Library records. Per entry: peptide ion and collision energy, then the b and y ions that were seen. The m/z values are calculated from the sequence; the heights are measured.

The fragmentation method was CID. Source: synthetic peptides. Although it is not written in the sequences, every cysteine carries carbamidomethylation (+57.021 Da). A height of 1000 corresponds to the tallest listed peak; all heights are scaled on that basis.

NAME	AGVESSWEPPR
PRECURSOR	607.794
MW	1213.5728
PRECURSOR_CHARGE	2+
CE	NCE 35
#mass,Relative,Annotation
175.119,13,y1
228.134,29,b3
272.172,19,y2
357.177,71,b4
369.224,1000,y3
429.709,3,y7++
444.209,42,b5
494.230,43,y8++
498.267,383,y4
531.241,51,b6
543.764,49,y9++
572.275,12,y10++
684.346,218,y5
717.320,104,b7
771.378,133,y6
846.363,647,b8
858.410,217,y7
943.416,20,b9
987.453,84,y8
1040.468,12,b10
1086.521,7,y9
1143.543,1,y10
$$$$

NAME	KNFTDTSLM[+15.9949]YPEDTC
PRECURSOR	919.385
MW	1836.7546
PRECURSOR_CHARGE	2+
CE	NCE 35
#mass,Relative,Annotation
280.096,24,y2
390.214,10,b3
395.123,25,y3
454.230,2,b8++
491.261,19,b4
524.166,10,y4
606.288,88,b5
609.279,3,b10++
621.218,856,y5
657.805,3,b11++
707.336,99,b6
722.327,26,b12++
779.840,33,b13++
784.282,553,y6
794.368,93,b7
830.364,304,b14++
907.452,166,b8
931.317,86,y7
1044.401,74,y8
1054.487,501,b9
1131.433,97,y9
1217.551,1000,b10
1232.481,73,y10
1314.604,19,b11
1347.508,33,y11
1443.646,84,b12
1448.556,19,y12
1558.673,87,b13
1595.624,13,y13
1659.721,45,b14
1709.667,2,y14
$$$$

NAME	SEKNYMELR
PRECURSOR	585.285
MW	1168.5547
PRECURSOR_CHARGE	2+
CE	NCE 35
#mass,Relative,Annotation
175.119,24,y1
217.082,44,b2
230.114,3,b4++
288.203,451,y2
345.177,39,b3
356.178,8,y5++
413.200,10,y6++
417.246,128,y3
459.220,191,b4
477.247,836,y7++
498.229,10,b8++
541.769,76,y8++
548.286,334,y4
622.283,79,b5
711.349,506,y5
753.324,57,b6
825.392,1000,y6
882.366,225,b7
953.487,171,y7
995.450,58,b8
1082.530,2,y8
$$$$

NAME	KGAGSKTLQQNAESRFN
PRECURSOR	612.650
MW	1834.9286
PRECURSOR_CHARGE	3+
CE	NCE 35
#mass,Relative,Annotation
186.124,7,b2
201.111,3,b5++
257.161,17,b3
262.135,4,y4++
265.158,2,b6++
280.129,12,y2
314.182,12,b4
362.175,14,y6++
372.224,15,b8++
401.214,32,b5
419.196,57,y7++
436.230,62,y3
436.253,62,b9++
483.225,58,y8++
500.283,55,b10++
523.262,202,y4
529.309,75,b6
547.255,377,y9++
557.304,74,b11++
592.823,94,b12++
603.797,165,y10++
630.357,16,b7
652.305,204,y5
654.321,141,y11++
657.344,115,b13++
700.860,14,b14++
718.368,10,y12++
723.342,216,y6
743.441,77,b8
761.884,36,y13++
778.911,29,b15++
790.395,97,y14++
825.913,120,y15++
837.385,228,y7
852.445,126,b16++
854.424,1000,y16++
871.500,48,b9
965.444,110,y8
999.558,14,b10
1093.502,16,y9
1206.586,11,y10
1307.634,4,y11
1313.681,1,b13
1400.713,1,b14
1435.729,1,y12
$$$$

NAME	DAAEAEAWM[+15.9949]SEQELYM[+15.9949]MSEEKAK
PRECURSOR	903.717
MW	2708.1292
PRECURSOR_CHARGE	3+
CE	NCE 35
#mass,Relative,Annotation
258.108,12,b3
346.185,15,y6++
346.245,15,y3
387.151,99,b4
411.705,50,y7++
458.188,67,b5
475.287,32,y4
485.223,44,y8++
587.231,130,b6
604.330,368,y5
623.296,31,y10++
658.268,353,b7
691.362,88,y6
751.847,102,y12++
822.403,149,y7
844.347,188,b8
859.884,739,y14++
933.402,454,y15++
969.438,109,y8
991.383,139,b9
1026.442,804,y16++
1061.960,775,y17++
1078.415,132,b10
1126.481,700,y18++
1132.501,359,y9
1162.000,1000,y19++
1207.457,829,b11
1226.521,584,y20++
1245.585,67,y10
1246.500,68,b21++
1262.040,106,y21++
1282.019,226,b22++
1297.558,16,y22++
1335.516,10,b12
1374.628,32,y11
1464.558,25,b13
1502.687,76,y12
1577.642,6,b14
$$$$

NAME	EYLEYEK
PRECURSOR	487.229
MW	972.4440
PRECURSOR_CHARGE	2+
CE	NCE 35
#mass,Relative,Annotation
147.113,31,y1
276.155,157,y2
293.113,26,b2
341.176,92,y5++
406.197,16,b3
439.219,1000,y3
535.240,6,b4
568.261,758,y4
681.345,233,y5
698.303,1,b5
827.346,4,b6
844.409,2,y6
$$$$

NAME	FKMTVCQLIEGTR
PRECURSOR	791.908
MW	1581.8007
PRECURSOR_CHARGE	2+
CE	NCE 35
#mass,Relative,Annotation
276.167,366,y2
276.171,366,b2
333.188,355,y3
344.703,37,y6++
384.183,129,b6++
407.211,80,b3
408.732,57,y7++
448.212,153,b7++
462.231,536,y4
488.748,246,y8++
504.754,228,b8++
508.259,219,b4
538.282,170,y9++
561.296,373,b9++
575.315,297,y5
588.806,265,y10++
607.327,299,b5
654.326,321,y11++
654.328,321,b11++
688.399,595,y6
704.852,302,b12++
718.373,482,y12++
767.358,629,b6
816.457,159,y7
895.416,218,b7
976.488,1000,y8
1008.501,246,b8
1075.556,346,y9
1121.585,325,b9
1176.604,925,y10
1250.627,192,b10
1307.645,745,y11
1307.649,745,b11
1408.696,167,b12
$$$$

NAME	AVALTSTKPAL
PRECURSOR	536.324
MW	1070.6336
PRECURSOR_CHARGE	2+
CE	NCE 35
#mass,Relative,Annotation
171.113,75,b2
203.139,10,y2
242.150,240,b3
265.171,1,y5++
300.192,501,y3
355.234,302,b4
359.211,5,y7++
386.732,5,b8++
415.753,12,y8++
428.287,285,y4
435.258,29,b9++
451.271,98,y9++
456.282,391,b5
470.777,36,b10++
500.806,14,y10++
529.334,293,y5
543.314,52,b6
616.366,632,y6
644.361,181,b7
717.414,1000,y7
772.456,633,b8
830.498,214,y8
869.509,7,b9
901.535,348,y9
940.546,142,b10
1000.604,1,y10
$$$$

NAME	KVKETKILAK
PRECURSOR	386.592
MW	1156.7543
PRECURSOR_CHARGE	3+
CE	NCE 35
#mass,Relative,Annotation
114.589,2,b2++
147.113,68,y1
178.636,2,b3++
218.150,24,y2
228.171,24,b2
243.158,9,b4++
286.710,4,y5++
293.682,4,b5++
331.234,107,y3
337.234,1000,y6++
356.266,51,b3
357.729,141,b6++
401.755,20,y7++
414.271,70,b7++
444.318,272,y4
465.803,255,y8++
470.813,42,b8++
485.308,160,b4
506.332,372,b9++
515.337,625,y9++
572.413,12,y5
586.356,25,b5
673.461,11,y6
714.451,7,b6
802.503,26,y7
827.535,3,b7
$$$$

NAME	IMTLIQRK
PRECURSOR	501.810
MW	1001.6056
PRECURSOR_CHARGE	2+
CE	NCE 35
#mass,Relative,Annotation
147.113,41,y1
245.132,193,b2
272.682,45,y4++
303.214,92,y2
329.224,64,y5++
346.180,189,b3
379.748,981,y6++
428.757,79,b7++
431.272,418,y3
445.268,651,y7++
459.264,115,b4
544.357,551,y4
572.348,53,b5
657.441,312,y5
700.406,30,b6
758.488,1000,y6
856.507,216,b7
889.529,75,y7
$$$$

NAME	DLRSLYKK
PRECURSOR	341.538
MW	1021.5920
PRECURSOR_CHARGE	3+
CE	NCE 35
#mass,Relative,Annotation
138.108,17,y2++
147.113,263,y1
193.113,60,b3++
219.639,163,y3++
229.118,126,b2
236.629,53,b4++
275.208,177,y2
276.181,122,y4++
293.171,154,b5++
319.697,148,y5++
374.703,91,b6++
385.219,124,b3
397.748,550,y6++
438.271,1000,y3
454.290,641,y7++
472.251,250,b4
551.355,41,y4
585.336,129,b5
638.387,27,y5
748.399,38,b6
876.494,1,b7
$$$$

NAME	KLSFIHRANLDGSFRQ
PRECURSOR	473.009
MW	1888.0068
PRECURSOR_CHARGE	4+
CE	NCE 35
#mass,Relative,Annotation
147.076,82,y1
152.092,2,y2++
165.113,3,b3++
225.627,69,y3++
242.186,34,b2
242.815,27,b6+++
269.143,73,y4++
294.848,20,b7+++
295.189,20,b5++
297.653,105,y5++
303.178,154,y2
318.527,11,b8+++
329.218,7,b3
355.167,59,y6++
356.542,57,b9+++
363.719,40,b6++
388.535,85,y10+++
394.237,91,b10+++
411.709,30,y7++
432.579,1000,b11+++
450.246,903,y3
451.586,611,b12+++
471.916,1,y12+++
476.287,21,b4
477.288,9,b8++
504.249,13,y9++
529.619,39,b14+++
534.309,151,b9++
537.278,242,y4
549.950,207,y14+++
581.653,498,b15+++
582.299,543,y10++
589.371,81,b5
590.851,125,b10++
594.299,854,y5
648.365,220,b11++
650.829,235,y11++
676.875,151,b12++
707.371,49,y12++
709.326,128,y6
720.391,57,b13++
726.430,11,b6
822.410,4,y7
824.421,5,y14++
953.568,1,b8
1007.490,3,y9
1067.611,1,b9
1163.592,1,y10
$$$$

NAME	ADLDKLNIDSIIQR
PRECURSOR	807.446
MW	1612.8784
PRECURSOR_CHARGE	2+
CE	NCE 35
#mass,Relative,Annotation
300.155,20,b3
303.178,41,y2
415.182,93,b4
416.262,133,y3
442.248,4,b8++
529.346,51,y4
536.311,2,y9++
543.277,71,b5
599.819,11,b11++
616.378,649,y5
656.361,294,b6
657.872,159,y11++
720.391,3,b13++
731.405,516,y6
770.404,107,b7
771.928,58,y13++
844.489,280,y7
883.488,174,b8
958.532,1000,y8
998.515,285,b9
1071.616,743,y9
1085.547,19,b10
1198.631,64,b11
1199.711,99,y10
1311.715,40,b12
1314.738,35,y11
1427.822,3,y12
1439.774,38,b13
1542.849,1,y13
$$$$

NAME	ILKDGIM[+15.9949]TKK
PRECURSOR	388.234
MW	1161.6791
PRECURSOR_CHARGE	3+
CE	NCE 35
#mass,Relative,Annotation
138.108,2,y2++
147.113,43,y1
178.139,1,b3++
227.175,105,b2
235.652,5,b4++
262.149,44,y4++
264.163,3,b5++
275.208,21,y2
318.691,11,y5++
320.705,18,b6++
347.202,100,y6++
355.270,32,b3
376.255,222,y3
404.715,68,y7++
468.763,1000,y8++
470.297,116,b4
508.794,67,b9++
523.291,104,y4
525.305,613,y9++
527.319,30,b5
636.375,2,y5
640.403,17,b6
693.396,41,y6
787.438,2,b7
808.423,86,y7
888.486,4,b8
936.518,1,y8
$$$$